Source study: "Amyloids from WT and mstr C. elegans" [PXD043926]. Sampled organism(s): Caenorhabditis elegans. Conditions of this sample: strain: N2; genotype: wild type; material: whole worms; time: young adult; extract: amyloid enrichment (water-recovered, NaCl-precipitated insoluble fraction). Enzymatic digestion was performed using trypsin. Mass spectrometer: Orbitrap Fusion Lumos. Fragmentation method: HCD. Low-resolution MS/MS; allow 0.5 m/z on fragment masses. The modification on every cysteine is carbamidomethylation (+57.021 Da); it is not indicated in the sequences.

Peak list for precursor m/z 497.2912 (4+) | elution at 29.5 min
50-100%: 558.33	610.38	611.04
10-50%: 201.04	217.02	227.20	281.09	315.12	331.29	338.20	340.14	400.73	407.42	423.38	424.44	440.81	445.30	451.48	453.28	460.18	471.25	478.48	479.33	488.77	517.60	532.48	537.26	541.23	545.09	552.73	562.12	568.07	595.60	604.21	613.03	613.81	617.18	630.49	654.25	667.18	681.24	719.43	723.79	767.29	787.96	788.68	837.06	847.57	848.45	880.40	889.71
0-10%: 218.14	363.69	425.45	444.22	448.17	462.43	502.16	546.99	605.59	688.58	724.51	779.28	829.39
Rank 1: NAEPELLPFKKGAFILAK
Chance of being right: 0.99
Mods: none
Chemical formula: C95H152N22O24
Calculated monoisotopic mass: 1985.1350 Da
Share of listed intensity explained: 39%
Bonds covered: 11 of 17
Organism: Caenorhabditis elegans
Order not fixed by the main ion series: N1-E3, G12-F14, L16-K18
Interpreted peaks: 558.33 is y15(3+), 610.38 is y11(2+), 488.77 is y9(2+), 667.18 is y12(2+), 787.96 is y14(2+), 719.43 is y7, 315.12 is b3, 723.79 is y13(2+), 654.25 is b6, 847.57 is y8, 767.29 is b7, 562.12 is y10(2+), 541.23 is b5, 331.29 is y3, 444.22 is y4